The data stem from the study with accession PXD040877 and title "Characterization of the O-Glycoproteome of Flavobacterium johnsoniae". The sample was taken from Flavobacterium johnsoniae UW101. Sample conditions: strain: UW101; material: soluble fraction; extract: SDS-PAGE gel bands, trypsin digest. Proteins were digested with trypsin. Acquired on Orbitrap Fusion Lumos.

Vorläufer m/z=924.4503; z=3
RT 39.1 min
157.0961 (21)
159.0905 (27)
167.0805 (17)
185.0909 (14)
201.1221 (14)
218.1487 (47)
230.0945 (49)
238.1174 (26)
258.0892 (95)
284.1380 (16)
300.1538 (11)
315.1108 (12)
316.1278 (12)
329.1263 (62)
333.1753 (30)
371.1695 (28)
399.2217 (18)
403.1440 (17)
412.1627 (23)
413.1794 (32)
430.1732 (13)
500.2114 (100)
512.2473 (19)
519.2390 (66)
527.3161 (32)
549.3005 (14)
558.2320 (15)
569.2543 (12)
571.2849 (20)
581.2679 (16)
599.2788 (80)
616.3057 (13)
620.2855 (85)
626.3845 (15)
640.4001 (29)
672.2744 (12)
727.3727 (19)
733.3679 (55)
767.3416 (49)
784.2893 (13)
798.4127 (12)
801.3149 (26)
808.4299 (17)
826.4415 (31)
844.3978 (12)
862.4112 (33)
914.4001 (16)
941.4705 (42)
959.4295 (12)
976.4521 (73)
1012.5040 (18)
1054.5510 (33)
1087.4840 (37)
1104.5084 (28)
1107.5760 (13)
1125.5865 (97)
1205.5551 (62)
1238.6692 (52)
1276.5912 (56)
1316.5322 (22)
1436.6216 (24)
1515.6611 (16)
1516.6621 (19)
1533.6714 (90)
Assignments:
m/z 218.1487: y(2) +AK
m/z 333.1753: y(3) +D
m/z 519.2390: y(5) +GE
m/z 620.2855: y(6) +T
m/z 733.3679: y(7) +L
m/z 862.4112: y(8) +E
m/z 976.4521: y(9) +N
m/z 1104.5084: y(10) +Q
m/z 1205.5551: y(11) +T
m/z 1276.5912: y(12) +A
m/z 1436.6216: y(13) +C[Carbamidomethyl]
m/z 1533.6714: y(14) +P
m/z 767.3416: y(14)^2+
m/z 185.0909: b(2) +SP
m/z 371.1695: b(3) +W
m/z 500.2114: b(4) +E
m/z 599.2788: b(5) +V
m/z 727.3727: b(6) +K
m/z 826.4415: b(7) +V
m/z 941.4705: b(8) +D
m/z 1054.5510: b(9) +I
m/z 1125.5865: b(10) +A
m/z 1238.6692: b(11) +I
m/z 201.1221: y(2)-NH3
m/z 844.3978: y(8)-H2O
m/z 959.4295: y(9)-NH3
m/z 1087.4840: y(10)-NH3
m/z 1515.6611: y(14)-H2O
m/z 1516.6621: y(14)-NH3
m/z 167.0805: b(2)-H2O
m/z 581.2679: b(5)-H2O
m/z 808.4299: b(7)-H2O
m/z 1107.5760: b(10)-H2O
m/z 157.0961: a(2)
m/z 571.2849: a(5)
m/z 230.0945: internal PC[Carbamidomethyl]-CO
m/z 258.0892: internal PC[Carbamidomethyl]
m/z 284.1380: internal PW
m/z 300.1538: internal DIA
m/z 316.1278: internal WE
m/z 329.1263: internal PC[Carbamidomethyl]A
m/z 399.2217: internal VDIA
m/z 403.1440: internal TGED
m/z 413.1794: internal PWE
m/z 430.1732: internal PC[Carbamidomethyl]AT
m/z 512.2473: internal PWEV
m/z 558.2320: internal PC[Carbamidomethyl]ATQ
m/z 672.2744: internal PC[Carbamidomethyl]ATQN
m/z 159.0905: imm W
Leading candidate: SPWEVKVDIAIPC[Carbamidomethyl]ATQNELTGEDAK
Certainty: 0.99
Matched intensity: 87%; Cleavages seen: 21 of 24; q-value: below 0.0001; Species: Flavobacterium johnsoniae; Measured neutral mass: 2770.329 Da